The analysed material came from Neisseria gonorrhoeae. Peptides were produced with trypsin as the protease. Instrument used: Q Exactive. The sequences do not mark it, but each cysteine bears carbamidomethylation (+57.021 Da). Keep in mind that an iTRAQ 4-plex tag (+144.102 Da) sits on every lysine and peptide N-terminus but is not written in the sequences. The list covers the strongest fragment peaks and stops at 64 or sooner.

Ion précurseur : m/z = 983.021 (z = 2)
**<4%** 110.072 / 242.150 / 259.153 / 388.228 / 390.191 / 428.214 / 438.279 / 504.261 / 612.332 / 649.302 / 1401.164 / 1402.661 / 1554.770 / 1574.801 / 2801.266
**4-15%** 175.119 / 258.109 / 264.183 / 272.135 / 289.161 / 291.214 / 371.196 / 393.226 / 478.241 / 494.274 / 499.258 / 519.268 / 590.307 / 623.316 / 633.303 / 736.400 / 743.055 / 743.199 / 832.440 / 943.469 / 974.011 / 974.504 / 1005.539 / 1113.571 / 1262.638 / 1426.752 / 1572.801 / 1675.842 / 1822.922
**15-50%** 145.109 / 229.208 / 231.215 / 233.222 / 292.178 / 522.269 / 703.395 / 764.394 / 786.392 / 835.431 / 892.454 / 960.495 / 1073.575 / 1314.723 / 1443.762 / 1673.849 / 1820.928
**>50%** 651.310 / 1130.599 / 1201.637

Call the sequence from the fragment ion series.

Precursor neutral mass is 1964.027 Da (m/z 983.021, charge state 2+).

y series, C-terminal residue first, counted from water plus a proton (19.018):
y1 175.119: +156.101 = R
y2 289.161: +114.042 = N
y3 388.228: +99.067 = V
y4 519.268: +131.040 = M
y5 590.307: +71.039 = A
y6 703.395: +113.088 = L/I
y7 832.440: +129.045 = E
y8 960.495: +128.055 = Q
y9 1073.575: +113.080 = L/I
y10 1130.599: +57.024 = G
y11 1201.637: +71.038 = A
y12 1314.723: +113.086 = L/I
y13 1443.762: +129.039 = E
y14 1572.801: +129.039 = E
y15 1673.849: +101.048 = T
Step from the last y ion to MH+: 291.19 = F with the terminal +144.10

b series, N-terminal end first, starting from the mass of a proton (1.007):
b1 292.178: +291.171 = F with the terminal +144.10
b2 393.226: +101.048 = T
b3 522.269: +129.043 = E
b4 651.310: +129.041 = E
b5 764.394: +113.084 = L/I
b6 835.431: +71.037 = A
b7 892.454: +57.023 = G
b8 1005.539: +113.085 = L/I
b10 1262.638: +257.099 = maybe A + W, or C(+57.02) + P, or E + Q; order not shown

The peptide in the match is FTEEIAGLQEIAMVNR, at 1964.016 Da by calculation. These steps cannot tell L from I.

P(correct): 90%
Explained peaks:
ion	m/z
y1	175.12
y2	289.16
y3	388.23
y4	519.27
y5	590.31
y6	703.40
y7	832.44
y8	960.50
y9	1073.58
y10	1130.60
y11	1201.64
y12	1314.72
y13	1443.76
y14	1572.80
y15	1673.85
b1	292.18
b2	393.23
b3	522.27
b4	651.31
b5	764.39
b6	835.43
b7	892.45
b8	1005.54
b10	1262.64
y2-NH3	272.14
y8-NH3	943.47
y10-NH3	1113.57
b3-H2O	504.26
b4-H2O	633.30
a1	264.18
a3	494.27
a4	623.32
a5	736.40
precursor-H2O++	974.01
precursor-NH3++	974.50
int(LQ)	242.15
int(QE)	258.11
int(LQE)	371.20
int(GLQE)	428.21
whole tag	145.11